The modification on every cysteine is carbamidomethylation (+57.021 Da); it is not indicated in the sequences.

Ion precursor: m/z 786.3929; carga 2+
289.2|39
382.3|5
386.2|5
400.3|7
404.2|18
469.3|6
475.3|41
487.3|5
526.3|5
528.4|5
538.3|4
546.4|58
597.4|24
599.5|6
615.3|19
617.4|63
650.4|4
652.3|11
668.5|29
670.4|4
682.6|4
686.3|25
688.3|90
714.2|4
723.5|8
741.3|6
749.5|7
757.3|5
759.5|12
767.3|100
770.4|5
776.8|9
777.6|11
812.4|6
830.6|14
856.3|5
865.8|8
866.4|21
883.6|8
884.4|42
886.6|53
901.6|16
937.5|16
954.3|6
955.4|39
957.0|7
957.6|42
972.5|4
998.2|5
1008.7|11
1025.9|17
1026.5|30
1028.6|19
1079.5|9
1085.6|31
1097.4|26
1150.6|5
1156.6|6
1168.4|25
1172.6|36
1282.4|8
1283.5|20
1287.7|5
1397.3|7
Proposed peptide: LGGVSDAAAAAAAAADGGR (confidence 99%)
PTMs: none
Monoisotopic mass: 1570.7699 Da
Mass error: +0.8 ppm
Share of listed intensity explained: 54%
Cleavages seen: 10 of 18
From protein: Major ampullate spidroin 3C variant 1 (MaSp3C1, A0A8X7BMM6)
Precursor neutral mass: 1570.771 Da
Termini: one end was not made by the enzyme
Order not shown by the fragments: L1-A7, G17-R19
Annotated peaks:
y3: 289.2
y4: 404.2
y5: 475.3
y6: 546.4
y7: 617.4
y8: 688.3
y9: 759.5
y10: 830.6
y11: 901.6
y12: 972.5
b11: 884.4
b12: 955.4
b13: 1026.5
b14: 1097.4
b15: 1168.4
b16: 1283.5
y6-H2O: 528.4
y8-H2O: 670.4
y9-H2O: 741.3
y10-H2O: 812.4
y12-H2O: 954.3
b11-H2O: 866.4
b12-H2O: 937.5
b13-H2O: 1008.7
b14-H2O: 1079.5
b15-H2O: 1150.6
a11: 856.3
precursor-H2O^2: 777.6

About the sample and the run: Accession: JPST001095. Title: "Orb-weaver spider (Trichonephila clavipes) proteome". The sample was taken from Trichonephila clavipes. Digested with trypsin. Acquired on LTQ Orbitrap. Low-resolution MS/MS; allow 0.5 m/z on fragment masses.